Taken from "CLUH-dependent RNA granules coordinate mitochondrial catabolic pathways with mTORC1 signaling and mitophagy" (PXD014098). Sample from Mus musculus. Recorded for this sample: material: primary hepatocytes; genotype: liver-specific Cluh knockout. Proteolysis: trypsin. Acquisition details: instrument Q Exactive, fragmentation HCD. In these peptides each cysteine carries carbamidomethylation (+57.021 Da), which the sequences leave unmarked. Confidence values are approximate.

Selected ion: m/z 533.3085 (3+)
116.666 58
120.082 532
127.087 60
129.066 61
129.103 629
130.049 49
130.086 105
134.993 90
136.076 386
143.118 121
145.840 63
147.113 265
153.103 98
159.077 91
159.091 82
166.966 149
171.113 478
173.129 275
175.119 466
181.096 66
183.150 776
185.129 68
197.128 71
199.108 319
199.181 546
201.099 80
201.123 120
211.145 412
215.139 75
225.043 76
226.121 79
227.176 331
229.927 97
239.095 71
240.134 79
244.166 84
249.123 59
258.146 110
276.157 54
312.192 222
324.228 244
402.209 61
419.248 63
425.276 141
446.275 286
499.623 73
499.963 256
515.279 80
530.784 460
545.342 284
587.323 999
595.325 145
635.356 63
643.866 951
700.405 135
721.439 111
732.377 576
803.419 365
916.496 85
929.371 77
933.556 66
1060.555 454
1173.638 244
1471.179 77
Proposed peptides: unidentified
Observed mass: 1596.904 Da